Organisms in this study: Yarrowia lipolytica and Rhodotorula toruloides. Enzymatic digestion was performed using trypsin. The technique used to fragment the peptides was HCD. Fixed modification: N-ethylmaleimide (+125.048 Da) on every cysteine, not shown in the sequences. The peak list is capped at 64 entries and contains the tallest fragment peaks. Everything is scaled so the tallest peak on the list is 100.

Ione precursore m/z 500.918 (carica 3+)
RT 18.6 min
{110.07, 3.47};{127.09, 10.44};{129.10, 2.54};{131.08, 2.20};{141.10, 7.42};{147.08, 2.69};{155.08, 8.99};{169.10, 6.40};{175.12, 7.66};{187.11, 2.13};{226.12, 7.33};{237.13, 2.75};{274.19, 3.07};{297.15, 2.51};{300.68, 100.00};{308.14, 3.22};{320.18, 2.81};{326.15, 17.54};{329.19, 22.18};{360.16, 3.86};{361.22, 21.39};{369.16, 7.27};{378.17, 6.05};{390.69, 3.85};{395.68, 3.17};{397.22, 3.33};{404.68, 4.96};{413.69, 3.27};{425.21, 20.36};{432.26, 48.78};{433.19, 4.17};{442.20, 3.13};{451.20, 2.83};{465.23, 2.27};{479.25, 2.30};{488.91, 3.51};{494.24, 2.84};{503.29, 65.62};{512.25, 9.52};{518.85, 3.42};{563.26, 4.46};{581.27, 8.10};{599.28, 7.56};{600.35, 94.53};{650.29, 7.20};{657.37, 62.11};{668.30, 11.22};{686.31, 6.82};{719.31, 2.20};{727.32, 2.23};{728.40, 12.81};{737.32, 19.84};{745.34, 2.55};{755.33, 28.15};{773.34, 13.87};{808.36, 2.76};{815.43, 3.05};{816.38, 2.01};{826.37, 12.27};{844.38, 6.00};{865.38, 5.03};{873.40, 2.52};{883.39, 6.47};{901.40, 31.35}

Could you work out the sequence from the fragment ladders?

Given a precursor m/z of 500.918 and a charge of 3+, the neutral mass equals 1499.732 Da.

y series, read from the C-terminus, starting from water plus a proton (19.018):
y1 175.12: +156.10 = R
y2 274.19: +99.07 = V
y3 361.22: +87.03 = S
y4 432.26: +71.04 = A
y5 503.29: +71.03 = A
y6 600.35: +97.06 = P
y7 657.37: +57.02 = G
y8 728.40: +71.03 = A
y9 815.43: +87.03 = S
Mass difference, last y ion to MH+: 685.31 = unidentified residues

b-ion ladder, read starting at the N-terminus, from a single proton (1.007):
b ion 326.15: +325.14 = unidentified residues
b ion 425.21: +99.06 = V
b ion 512.25: +87.04 = S
b ion 599.28: +87.03 = S
b ion 686.31: +87.03 = S
b ion 773.34: +87.03 = S
b ion 844.38: +71.04 = A
b ion 901.40: +57.02 = G

These steps get as far as [gap 325.14]VSSSSAGPAASVR, leaving the gaps open.

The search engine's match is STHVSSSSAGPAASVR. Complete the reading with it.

- STH: calculated 325.139, observed 325.14
Peptide mass: 1499.733 Da (calculated).

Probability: 99%
Peak identities: 175.12 [y1], 274.19 [y2], 361.22 [y3], 432.26 [y4], 503.29 [y5], 600.35 [y6], 300.68 [y6++], 657.37 [y7], 329.19 [y7++], 728.40 [y8], 815.43 [y9], 326.15 [b3], 425.21 [b4], 512.25 [b5], 599.28 [b6], 686.31 [b7], 773.34 [b8], 844.38 [b9], 901.40 [b10], 451.20 [b10++], 320.18 [y7-H2O++], 308.14 [b3-H2O], 494.24 [b5-H2O], 581.27 [b6-H2O], 668.30 [b7-H2O], 755.33 [b8-H2O], 378.17 [b8-H2O++], 826.37 [b9-H2O], 413.69 [b9-H2O++], 883.39 [b10-H2O], 442.20 [b10-H2O++], 397.22 [a4], 816.38 [a9], 873.40 [a10], 127.09 [int(GP-CO)], 141.10 [int(PA-CO)], 155.08 [int(GP)], 169.10 [int(PA)], 187.11 [int(VS)], 226.12 [int(AGP)], 237.13 [int(HV)], 297.15 [int(AGPA)], 110.07 [Imm-H]